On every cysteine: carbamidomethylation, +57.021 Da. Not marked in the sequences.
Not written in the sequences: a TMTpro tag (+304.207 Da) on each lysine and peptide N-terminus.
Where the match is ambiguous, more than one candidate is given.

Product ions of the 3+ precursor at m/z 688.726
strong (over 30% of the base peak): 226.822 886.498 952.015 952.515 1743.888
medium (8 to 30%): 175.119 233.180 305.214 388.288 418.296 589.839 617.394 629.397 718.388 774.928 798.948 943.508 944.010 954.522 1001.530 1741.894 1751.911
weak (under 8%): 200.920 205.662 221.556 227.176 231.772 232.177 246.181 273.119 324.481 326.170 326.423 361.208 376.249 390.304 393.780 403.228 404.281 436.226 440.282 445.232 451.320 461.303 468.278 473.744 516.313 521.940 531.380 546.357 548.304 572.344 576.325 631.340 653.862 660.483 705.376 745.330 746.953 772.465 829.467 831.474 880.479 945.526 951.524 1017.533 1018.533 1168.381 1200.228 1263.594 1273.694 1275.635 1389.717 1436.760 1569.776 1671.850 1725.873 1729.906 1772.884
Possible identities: {"YYKDGAEILIDR": "99%"}
Elemental formula: C82[13C]14H152N18[15N]4O27
Calculated mass: 2063.1548 Da
Cleavages seen: 10 of 11
Residues the ladder does not order: I10-D11
Peak labels:
175.119  y1
273.119  y2-NH3
305.214  cleaved tag
403.228  y3
440.282  a1
468.278  b1
516.313  y4
589.839  b4 2+
629.397  y5
631.340  b2
653.862  b6 2+
718.388  b7 2+
774.928  b8 2+
798.948  y11 2+
829.467  y7
831.474  b9 2+
886.498  y8
945.526  b11 2+
1001.530  y9

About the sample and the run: Cleaved with trypsin. These spectra were measured on Orbitrap Fusion Lumos.